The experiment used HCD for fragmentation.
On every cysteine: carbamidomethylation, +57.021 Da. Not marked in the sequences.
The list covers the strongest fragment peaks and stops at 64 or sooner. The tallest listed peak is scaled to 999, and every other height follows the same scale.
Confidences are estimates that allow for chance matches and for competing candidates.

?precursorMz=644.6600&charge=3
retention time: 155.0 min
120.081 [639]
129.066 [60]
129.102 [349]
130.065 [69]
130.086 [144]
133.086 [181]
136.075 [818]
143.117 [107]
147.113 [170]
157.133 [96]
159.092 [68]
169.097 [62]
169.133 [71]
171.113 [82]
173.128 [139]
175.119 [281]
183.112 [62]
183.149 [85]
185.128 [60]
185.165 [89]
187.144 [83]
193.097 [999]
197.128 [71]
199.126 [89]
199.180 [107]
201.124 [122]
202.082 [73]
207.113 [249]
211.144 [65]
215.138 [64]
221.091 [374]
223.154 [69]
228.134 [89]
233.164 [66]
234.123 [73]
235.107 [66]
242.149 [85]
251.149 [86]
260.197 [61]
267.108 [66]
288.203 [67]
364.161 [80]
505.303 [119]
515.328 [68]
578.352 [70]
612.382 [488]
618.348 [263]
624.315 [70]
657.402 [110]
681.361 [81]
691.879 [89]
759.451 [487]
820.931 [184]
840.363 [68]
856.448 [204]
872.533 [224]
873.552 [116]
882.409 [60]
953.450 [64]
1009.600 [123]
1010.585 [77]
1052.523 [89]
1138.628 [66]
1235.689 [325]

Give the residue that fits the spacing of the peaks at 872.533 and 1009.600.
A residue mass of 137.059, that of histidine (H), matches the observed gap of 137.067.

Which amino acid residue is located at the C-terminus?
Arginine [R].

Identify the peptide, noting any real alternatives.
GYAGSNFPEHIFPALVGR
Chance of being right: 99%
Other candidates: n/a

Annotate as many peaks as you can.
120.081 Imm-F; 129.066 internal AG; 136.075 Imm-Y; 157.133 internal AL-CO; 169.097 internal PA; 175.119 y_1+; 185.128 internal AL; 193.097 a_2+; 202.082 internal SN; 207.113 internal YA-CO; 221.091 b_2+; 223.154 internal HI-CO; 235.107 internal YA; 251.149 internal HI; 267.108 internal EH; 364.161 internal PEH; 505.303 y_9++; 515.328 y_5+; 612.382 y_6+; 618.348 y_11++; 624.315 internal PEHIF; 691.879 y_12++; 759.451 y_7+; 820.931 y_15++; 856.448 y_16++; 872.533 y_8+; 1009.600 y_9+; 1138.628 y_10+; 1235.689 y_11+